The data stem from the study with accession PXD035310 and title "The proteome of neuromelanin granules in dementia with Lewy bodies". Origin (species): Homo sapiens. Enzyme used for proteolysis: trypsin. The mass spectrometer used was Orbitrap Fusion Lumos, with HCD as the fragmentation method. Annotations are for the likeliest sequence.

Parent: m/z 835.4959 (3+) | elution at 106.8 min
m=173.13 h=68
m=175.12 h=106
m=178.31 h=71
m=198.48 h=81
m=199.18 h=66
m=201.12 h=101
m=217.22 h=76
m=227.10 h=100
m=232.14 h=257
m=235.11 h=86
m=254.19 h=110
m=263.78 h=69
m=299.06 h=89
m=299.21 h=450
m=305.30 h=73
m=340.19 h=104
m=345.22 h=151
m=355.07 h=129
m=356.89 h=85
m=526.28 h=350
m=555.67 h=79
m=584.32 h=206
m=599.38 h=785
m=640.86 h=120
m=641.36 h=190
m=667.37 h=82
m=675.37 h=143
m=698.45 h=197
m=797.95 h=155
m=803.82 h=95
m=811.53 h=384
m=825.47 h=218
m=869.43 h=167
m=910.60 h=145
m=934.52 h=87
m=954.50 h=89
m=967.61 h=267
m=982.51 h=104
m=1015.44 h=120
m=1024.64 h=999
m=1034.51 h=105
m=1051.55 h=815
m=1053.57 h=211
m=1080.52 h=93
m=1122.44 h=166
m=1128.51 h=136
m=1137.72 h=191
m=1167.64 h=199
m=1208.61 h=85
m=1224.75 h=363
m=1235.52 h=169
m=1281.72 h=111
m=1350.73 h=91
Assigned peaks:
y5 599.38
y6 698.45
y7 811.53
y8 910.60
y9 967.61
y10 1024.64
y11 1137.72
y12 1224.75
b2 299.21
b10 1167.64
b10²⁺ 584.32
b11²⁺ 640.86
b15²⁺ 797.95
b12-NH3 1350.73
b12-H2O²⁺ 675.37
int(IS-CO) 173.13
int(IS) 201.12
int(PLE) 340.19
Putative peptide: [+57.0215]-IKPSTLQVENISIGGVLVPLELK (0.40); IK[+57.0215]PSTLQVENISIGGVLVPLELK (0.25)
The fragments leave the site open.
Neutral mass: 2503.466 Da